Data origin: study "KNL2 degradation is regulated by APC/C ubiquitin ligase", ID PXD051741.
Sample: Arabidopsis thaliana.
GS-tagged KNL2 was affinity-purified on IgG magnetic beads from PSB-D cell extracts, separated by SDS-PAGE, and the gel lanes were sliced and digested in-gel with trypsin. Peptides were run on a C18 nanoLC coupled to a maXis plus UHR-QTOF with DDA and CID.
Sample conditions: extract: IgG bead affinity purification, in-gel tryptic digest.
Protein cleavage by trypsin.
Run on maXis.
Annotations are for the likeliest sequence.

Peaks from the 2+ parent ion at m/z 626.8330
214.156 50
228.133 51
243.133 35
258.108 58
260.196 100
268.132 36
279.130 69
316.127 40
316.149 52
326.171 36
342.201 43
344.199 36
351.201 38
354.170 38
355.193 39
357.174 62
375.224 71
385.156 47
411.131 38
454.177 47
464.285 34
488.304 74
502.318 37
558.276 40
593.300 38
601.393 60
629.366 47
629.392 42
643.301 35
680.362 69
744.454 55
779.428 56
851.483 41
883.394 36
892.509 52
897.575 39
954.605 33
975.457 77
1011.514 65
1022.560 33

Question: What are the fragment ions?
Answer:
260.196: y2 +LK
375.224: y3 +D
488.304: y4 +L
601.393: y5 +L
851.483: y7 +SY
1011.514: y8 +C(+57.02)
385.156: b3-NH3
975.457: b8-H2O
214.156: a2
342.201: internal LLD
411.131: internal C(+57.02)SY

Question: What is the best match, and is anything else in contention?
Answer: QLC(+57.02)SYLLDLK
How sure: 99%